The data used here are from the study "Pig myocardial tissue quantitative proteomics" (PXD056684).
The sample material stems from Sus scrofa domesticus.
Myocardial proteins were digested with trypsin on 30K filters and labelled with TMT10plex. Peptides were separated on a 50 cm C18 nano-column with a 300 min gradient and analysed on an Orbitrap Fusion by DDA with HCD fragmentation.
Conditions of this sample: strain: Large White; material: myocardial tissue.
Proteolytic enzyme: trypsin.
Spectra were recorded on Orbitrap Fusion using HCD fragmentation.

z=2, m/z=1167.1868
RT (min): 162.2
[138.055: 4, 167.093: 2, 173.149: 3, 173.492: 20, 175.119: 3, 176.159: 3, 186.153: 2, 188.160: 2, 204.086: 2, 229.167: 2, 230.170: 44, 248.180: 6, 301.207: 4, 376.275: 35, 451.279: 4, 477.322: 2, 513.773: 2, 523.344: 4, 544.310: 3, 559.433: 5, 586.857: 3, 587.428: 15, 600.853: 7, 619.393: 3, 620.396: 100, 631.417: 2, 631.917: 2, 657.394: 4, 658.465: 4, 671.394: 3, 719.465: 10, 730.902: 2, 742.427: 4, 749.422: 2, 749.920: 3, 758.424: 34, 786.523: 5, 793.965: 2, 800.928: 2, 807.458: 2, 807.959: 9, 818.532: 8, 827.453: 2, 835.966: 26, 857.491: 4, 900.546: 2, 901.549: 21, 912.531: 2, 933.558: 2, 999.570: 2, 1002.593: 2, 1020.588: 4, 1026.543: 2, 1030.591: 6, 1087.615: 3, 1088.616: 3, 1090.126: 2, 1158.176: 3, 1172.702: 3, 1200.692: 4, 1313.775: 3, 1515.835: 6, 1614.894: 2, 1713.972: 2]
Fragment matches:
376.275 y1
523.344 y2
620.396 y3
719.465 y4
818.532 y5
933.558 y6
1020.588 y7
587.428 b1
658.465 b2
786.523 b3
901.549 b4
1030.591 b5
1087.615 b6
1200.692 b7
600.853 b7 2+
1313.775 b8
657.394 b8 2+
1515.835 b10
758.424 b10 2+
1614.894 b11
807.959 b11 2+
1713.972 b12
857.491 b12 2+
749.422 b10-H2O 2+
559.433 a1
1002.593 a5
1172.702 a7
1158.176 precursor-H2O 2+
230.170 whole tag
749.920 b10-H2O 2+ iso1
1088.616 b6 iso1
What it could be:
1. (+229.16)-K(+229.16)AQDEGLLSDVVPFK(+229.16), probability 99%
PTMs: a TMT 6/10/11-plex tag on the N-terminus, a TMT 6/10/11-plex tag on K1 and a TMT 6/10/11-plex tag on K15 | Elemental formula: C98[13C]12H180N21[15N]3O30 | Error: -0.9 ppm | Matched intensity: 74% | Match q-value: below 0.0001 | Observed mass: 2332.359 Da